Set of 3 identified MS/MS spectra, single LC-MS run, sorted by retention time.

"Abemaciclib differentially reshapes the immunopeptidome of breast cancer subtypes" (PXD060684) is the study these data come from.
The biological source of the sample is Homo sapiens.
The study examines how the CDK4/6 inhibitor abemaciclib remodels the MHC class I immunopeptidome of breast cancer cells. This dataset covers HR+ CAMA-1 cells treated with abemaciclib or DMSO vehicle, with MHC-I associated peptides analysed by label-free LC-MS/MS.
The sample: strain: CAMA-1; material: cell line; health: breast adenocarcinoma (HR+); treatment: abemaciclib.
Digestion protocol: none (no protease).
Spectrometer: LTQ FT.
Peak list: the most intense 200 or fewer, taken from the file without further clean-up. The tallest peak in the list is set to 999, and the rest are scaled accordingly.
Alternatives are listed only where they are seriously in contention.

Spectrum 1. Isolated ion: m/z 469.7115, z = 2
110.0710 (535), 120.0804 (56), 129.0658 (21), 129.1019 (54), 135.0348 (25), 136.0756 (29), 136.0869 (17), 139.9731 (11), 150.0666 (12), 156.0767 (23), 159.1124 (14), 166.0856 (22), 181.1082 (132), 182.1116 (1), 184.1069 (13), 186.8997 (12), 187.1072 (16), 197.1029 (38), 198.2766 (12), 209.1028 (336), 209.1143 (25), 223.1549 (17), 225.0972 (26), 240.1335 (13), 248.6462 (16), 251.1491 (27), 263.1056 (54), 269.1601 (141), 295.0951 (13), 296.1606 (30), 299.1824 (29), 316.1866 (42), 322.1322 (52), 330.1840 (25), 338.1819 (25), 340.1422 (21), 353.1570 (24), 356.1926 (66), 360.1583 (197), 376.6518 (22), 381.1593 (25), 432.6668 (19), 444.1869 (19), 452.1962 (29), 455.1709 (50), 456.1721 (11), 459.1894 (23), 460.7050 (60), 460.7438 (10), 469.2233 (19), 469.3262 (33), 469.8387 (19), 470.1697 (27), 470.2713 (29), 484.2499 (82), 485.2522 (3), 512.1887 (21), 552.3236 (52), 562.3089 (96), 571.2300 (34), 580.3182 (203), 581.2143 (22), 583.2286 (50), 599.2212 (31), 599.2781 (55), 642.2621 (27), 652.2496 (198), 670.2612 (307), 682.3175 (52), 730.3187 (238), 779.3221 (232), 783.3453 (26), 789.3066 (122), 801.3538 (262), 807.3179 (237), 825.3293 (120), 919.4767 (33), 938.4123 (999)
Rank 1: HAMDGASHL, confident
Mods: none | Molecular formula: C38H59N13O13S | Precursor mass error: +0.9 ppm | Intensity explained: 72% | Protein's organism: Homo sapiens | Neutral mass: 937.408 Da
Assignments: 938.4123 parent, 110.0710 H immonium, 209.1028 b2, 670.2612 b7, 801.3538 y8, 730.3187 y7, 807.3179 b8, 779.3221 a8, 652.2496 b7-H2O, 269.1601 y2, 181.1082 a2, 789.3066 b8-H2O, 484.2499 y5, 356.1926 y3, 460.7050 parent-H2O^2, 599.2781 y6, 322.1322 b3-H2O, 455.1709 b4, 583.2286 b6, 197.1029 internal SH-CO, 251.1491 y2-H2O, 642.2621 a7, 783.3453 y8-H2O, 225.0972 internal SH, 338.1819 y3-H2O, 353.1570 internal GASH, 340.1422 b3, 129.0658 internal GA, 512.1887 b5, 456.1721 b4 13C, 485.2522 y5 13C, 182.1116 a2 13C

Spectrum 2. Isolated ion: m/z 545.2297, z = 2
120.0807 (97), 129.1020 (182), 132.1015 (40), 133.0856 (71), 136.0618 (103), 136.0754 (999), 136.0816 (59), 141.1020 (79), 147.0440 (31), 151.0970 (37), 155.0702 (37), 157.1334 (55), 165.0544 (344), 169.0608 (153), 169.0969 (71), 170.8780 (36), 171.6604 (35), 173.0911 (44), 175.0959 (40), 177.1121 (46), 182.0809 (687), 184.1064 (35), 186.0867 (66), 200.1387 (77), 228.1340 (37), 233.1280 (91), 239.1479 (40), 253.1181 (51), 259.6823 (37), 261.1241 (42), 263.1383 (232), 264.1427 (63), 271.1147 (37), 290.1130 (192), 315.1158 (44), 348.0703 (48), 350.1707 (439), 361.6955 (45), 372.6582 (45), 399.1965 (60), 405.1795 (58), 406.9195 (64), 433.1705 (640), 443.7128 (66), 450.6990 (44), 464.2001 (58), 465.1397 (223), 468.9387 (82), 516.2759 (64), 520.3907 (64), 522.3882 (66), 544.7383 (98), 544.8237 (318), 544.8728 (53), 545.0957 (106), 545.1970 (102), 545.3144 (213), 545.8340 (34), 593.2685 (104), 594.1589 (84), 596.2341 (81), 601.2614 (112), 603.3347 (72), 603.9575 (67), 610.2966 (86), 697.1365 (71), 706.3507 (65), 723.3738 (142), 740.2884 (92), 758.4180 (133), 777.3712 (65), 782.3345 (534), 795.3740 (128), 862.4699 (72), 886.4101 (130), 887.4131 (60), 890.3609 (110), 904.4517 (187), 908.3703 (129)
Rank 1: GSYPYGDPAY, confident
Mods: none | Molecular formula: C51H64N10O17 | Precursor mass error: -0.2 ppm | Intensity explained: 41% | Protein's organism: Homo sapiens | Neutral mass: 1088.445 Da
Assignments: 136.0754 Y immonium, 182.0809 y1, 433.1705 internal PYGD, 782.3345 y7, 350.1707 y3, 290.1130 b3-H2O, 908.3703 b9, 601.2614 internal PYGDPA, 890.3609 b9-H2O, 740.2884 b7, 405.1795 b4, 253.1181 y2

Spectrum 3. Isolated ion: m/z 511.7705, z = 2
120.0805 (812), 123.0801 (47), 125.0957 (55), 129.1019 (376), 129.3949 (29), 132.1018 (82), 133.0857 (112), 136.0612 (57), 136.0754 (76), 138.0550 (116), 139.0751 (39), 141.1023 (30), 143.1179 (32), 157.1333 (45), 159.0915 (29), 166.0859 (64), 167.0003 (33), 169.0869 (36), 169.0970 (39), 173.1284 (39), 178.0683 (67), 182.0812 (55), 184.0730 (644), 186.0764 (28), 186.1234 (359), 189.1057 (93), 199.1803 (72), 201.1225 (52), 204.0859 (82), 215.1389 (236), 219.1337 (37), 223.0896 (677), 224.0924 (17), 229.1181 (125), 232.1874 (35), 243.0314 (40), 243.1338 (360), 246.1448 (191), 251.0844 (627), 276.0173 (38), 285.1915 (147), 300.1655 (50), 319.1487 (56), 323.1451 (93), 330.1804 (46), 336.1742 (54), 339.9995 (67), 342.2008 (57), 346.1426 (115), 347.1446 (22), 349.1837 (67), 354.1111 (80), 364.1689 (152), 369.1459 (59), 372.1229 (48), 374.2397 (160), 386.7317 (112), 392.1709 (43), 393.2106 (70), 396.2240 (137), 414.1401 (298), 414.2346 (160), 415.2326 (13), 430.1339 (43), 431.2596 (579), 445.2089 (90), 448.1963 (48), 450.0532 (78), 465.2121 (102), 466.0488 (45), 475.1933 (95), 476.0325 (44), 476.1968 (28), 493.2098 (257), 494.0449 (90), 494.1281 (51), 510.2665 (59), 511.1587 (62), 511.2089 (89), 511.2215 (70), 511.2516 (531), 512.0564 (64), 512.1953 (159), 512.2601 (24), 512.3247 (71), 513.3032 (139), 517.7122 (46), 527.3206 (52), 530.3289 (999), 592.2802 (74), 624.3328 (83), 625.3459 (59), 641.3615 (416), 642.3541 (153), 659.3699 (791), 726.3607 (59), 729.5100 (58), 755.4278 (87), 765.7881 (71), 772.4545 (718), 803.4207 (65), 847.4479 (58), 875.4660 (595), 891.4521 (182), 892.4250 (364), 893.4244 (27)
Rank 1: FCIEVGKNL, confident
Mods: none | Molecular formula: C46H75N11O13S | Precursor mass error: -0.2 ppm | Intensity explained: 58% | Protein's organism: Homo sapiens | Neutral mass: 1021.526 Da
Assignments: 530.3289 y5, 120.0805 F immonium, 659.3699 y6, 772.4545 y7, 223.0896 a2, 251.0844 b2, 875.4660 y8, 431.2596 y4, 641.3615 y6-H2O, 243.1338 internal IE, 186.1234 internal GK, 493.2098 b4, 215.1389 internal IE-CO, 246.1448 y2, 374.2397 y3, 414.2346 y4-NH3, 364.1689 b3, 285.1915 internal VGK, 229.1181 y2-NH3, 346.1426 internal CIE, 386.7317 y7^2, 445.2089 internal CIEV, 755.4278 y7-NH3, 132.1018 y1, 592.2802 b5, 342.2008 internal IEV, 336.1742 a3, 300.1655 internal GKN, 347.1446 internal CIE 13C, 224.0924 a2 13C